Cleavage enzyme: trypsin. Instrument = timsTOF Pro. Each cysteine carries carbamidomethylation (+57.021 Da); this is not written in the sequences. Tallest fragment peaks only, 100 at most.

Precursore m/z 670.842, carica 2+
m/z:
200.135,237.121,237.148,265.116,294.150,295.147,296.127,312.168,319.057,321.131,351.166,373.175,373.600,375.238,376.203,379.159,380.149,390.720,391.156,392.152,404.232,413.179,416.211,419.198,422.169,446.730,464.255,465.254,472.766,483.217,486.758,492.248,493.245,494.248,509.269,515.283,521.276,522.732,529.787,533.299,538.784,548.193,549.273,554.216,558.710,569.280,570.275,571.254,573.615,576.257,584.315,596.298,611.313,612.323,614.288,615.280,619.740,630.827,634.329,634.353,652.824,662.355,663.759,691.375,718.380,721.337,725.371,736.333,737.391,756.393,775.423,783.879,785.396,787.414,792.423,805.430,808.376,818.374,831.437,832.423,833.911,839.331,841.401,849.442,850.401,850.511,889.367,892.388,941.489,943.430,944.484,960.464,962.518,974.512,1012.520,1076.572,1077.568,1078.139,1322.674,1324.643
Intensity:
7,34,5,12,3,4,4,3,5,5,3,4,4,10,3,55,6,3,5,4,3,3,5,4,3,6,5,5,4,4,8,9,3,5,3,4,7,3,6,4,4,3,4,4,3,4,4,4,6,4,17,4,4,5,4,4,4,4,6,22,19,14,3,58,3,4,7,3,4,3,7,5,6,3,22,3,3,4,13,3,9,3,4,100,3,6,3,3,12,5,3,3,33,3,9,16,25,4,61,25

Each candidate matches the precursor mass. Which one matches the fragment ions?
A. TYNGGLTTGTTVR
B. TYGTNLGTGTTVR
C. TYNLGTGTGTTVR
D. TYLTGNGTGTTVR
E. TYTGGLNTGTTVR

Answer C: TYNLGTGTGTTVR. b and y ions matched: 9 for A, 8 for B, 14 for C, 9 for D and 7 for E.

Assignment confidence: firm, 99%
Identified fragments: {"y3": 375.24, "y5": 533.30, "y6": 634.35, "y7": 691.38, "y8": 792.42, "y9": 849.44, "y10": 962.52, "y11": 1076.57, "y11(2+)": 538.78, "b2": 265.12, "b3": 379.16, "b4": 492.25, "b5": 549.27, "b8": 808.38, "y9-18": 831.44, "y9-17": 832.42, "y10-18(2+)": 472.77, "y11-18(2+)": 529.79, "y12-18(2+)": 611.31, "a2": 237.12, "a3": 351.17}